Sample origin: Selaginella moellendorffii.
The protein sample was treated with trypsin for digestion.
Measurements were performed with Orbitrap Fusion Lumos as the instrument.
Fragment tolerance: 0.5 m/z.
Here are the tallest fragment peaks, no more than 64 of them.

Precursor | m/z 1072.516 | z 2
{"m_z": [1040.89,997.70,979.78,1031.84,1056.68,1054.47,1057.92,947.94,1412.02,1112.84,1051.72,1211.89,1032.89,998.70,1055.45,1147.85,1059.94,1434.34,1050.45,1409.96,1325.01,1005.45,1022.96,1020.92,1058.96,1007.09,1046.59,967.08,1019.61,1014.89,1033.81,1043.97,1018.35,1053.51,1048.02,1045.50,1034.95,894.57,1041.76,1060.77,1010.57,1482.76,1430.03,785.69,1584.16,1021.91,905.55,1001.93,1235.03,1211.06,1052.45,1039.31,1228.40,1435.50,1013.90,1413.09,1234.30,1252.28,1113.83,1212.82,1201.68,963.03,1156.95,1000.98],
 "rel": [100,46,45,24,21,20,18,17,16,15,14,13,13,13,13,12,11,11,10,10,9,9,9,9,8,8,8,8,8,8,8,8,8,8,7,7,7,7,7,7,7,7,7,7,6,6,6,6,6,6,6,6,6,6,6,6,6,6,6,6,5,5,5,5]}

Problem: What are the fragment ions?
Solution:
y6 785.69
y8 997.70
y9 1112.84
y10 1211.89
y11 1325.01
y12 1412.02
y14 1584.16
b12 1147.85
b11-H2O 1014.89
y18++ or y8-H2O 979.78
y8 13C 998.70
y9 13C 1113.83
y10 13C 1212.82
y12 13C 1413.09

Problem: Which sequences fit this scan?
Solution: ADGLGM(+15.99)TASIVDPDKFEFSK - 99%

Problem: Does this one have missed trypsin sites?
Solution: 1, after K15.

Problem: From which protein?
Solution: Glycine cleavage system P protein (SELMODRAFT_153563, D8S913), residues 165 to 184; it is shared, with other genes numbering 1.

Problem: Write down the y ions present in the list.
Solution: y6, y8, y9, y10, y11, y12 and y14.

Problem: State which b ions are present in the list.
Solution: b12.